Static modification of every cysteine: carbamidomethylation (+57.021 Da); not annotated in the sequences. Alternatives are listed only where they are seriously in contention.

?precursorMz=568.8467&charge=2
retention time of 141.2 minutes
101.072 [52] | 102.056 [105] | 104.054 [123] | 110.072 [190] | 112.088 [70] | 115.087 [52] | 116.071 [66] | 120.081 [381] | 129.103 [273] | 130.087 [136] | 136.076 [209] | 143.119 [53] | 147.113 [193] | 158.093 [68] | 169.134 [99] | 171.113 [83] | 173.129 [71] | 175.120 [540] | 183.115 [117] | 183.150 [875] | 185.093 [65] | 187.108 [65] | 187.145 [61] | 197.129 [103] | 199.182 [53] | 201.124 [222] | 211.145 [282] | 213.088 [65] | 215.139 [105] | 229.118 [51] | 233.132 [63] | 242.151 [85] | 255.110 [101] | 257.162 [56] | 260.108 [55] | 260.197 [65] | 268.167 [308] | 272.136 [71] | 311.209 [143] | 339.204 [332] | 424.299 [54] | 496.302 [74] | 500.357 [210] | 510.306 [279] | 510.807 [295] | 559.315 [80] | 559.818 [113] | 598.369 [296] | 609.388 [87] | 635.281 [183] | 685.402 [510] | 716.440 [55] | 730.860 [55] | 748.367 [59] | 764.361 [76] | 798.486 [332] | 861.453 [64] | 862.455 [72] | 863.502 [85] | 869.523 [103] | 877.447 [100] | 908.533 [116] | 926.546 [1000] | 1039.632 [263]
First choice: PLGAISPVLNR
Match confidence: very strong, 99%
Other candidates: n/a
PTMs: none; Formula: C51H89N15O14; Precursor error: +6.6 ppm; Explained intensity: 58%; Measured neutral mass: 1135.679 Da; Order not shown by the fragments: P7-N10
Peak assignments: 112.088 = imm. R-NH3, 143.119 = int. LG-CO, 158.093 = y1-NH3, 169.134 = int. PV-CO, 171.113 = int. LG, 173.129 = int. IS-CO, 175.120 = y1, 183.115 = int. IS-H2O, 183.150 = a2, 185.093 = int. SP, 197.129 = int. PV, 201.124 = int. IS, 211.145 = b2, 242.151 = int. LGA, 268.167 = b3, 272.136 = y2-NH3, 311.209 = a4, 339.204 = b4, 598.369 = y5, 685.402 = y6, 798.486 = y7, 869.523 = y8, 908.533 = y9-H2O, 926.546 = y9, 1039.632 = y10

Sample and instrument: The material is from Homo sapiens. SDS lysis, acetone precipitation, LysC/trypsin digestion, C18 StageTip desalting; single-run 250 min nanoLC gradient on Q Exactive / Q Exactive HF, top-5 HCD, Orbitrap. Experimental condition: material: cell line; strain: A2780. Digestion enzyme: trypsin. For these spectra the fragmentation method was HCD.